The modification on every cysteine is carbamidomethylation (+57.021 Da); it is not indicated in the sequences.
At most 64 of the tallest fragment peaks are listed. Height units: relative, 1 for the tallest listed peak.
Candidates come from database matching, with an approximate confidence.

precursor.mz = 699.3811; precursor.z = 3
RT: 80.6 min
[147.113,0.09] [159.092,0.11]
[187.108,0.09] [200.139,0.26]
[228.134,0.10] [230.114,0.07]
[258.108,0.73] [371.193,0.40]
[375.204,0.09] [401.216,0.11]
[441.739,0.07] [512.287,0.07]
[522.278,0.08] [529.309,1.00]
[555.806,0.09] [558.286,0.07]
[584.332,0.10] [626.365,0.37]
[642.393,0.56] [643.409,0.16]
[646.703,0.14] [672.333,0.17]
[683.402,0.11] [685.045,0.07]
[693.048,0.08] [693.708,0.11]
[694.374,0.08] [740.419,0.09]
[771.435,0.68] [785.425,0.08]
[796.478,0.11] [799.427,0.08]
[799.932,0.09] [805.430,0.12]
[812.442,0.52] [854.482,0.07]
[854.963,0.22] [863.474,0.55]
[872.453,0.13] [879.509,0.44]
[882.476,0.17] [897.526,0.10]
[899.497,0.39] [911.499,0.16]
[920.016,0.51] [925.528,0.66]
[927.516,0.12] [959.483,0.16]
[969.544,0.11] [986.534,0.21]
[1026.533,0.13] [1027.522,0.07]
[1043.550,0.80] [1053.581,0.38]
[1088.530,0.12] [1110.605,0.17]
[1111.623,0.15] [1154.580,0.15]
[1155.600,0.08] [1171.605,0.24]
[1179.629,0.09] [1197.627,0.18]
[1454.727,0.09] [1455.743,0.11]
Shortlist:
  (carb)-DVLVRWLQGSQELPREK (very strong, 99%)
Mods: carbamylation on the N-terminus | Explained intensity: 76% | Backbone bonds with an ion: 13 of 16
Peak annotations: 147.113 -> y1+ | 159.092 -> immonium W | 230.114 -> a2+ | 258.108 -> b2+ | 371.193 -> b3+ | 441.739 -> y7-NH3++ | 512.287 -> y4-NH3+ | 522.278 -> y9++ | 529.309 -> y4+ | 555.806 -> b9++ | 584.332 -> internal RWLQ | 626.365 -> b5+ | 642.393 -> y5+ | 646.703 -> y16+++ | 693.708 -> precursor-NH3+++ | 771.435 -> y6+ | 805.430 -> y13-NH3++ | 812.442 -> b6+ | 854.963 -> y14-NH3++ | 863.474 -> y14++ | 882.476 -> y7-NH3+ | 897.526 -> a7+ | 899.497 -> y7+ | 911.499 -> y15-NH3++ | 920.016 -> y15++ | 925.528 -> b7+ | 969.544 -> y16++ | 986.534 -> y8+ | 1043.550 -> y9+ | 1053.581 -> b8+ | 1110.605 -> b9+ | 1154.580 -> y10-NH3+ | 1171.605 -> y10+ | 1179.629 -> b10-H2O+ | 1197.627 -> b10+ | 1454.727 -> b12+

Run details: Organism of origin: Homo sapiens. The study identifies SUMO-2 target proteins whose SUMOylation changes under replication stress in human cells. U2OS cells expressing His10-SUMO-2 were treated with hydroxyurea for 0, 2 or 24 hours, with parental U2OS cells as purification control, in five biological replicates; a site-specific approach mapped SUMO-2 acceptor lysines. Sample details: strain: U2OS; treatment: untreated; time: 0 h; extract: His10-SUMO-2 conjugate purification (denaturing). The digestion used trypsin. Fragmentation was done with HCD.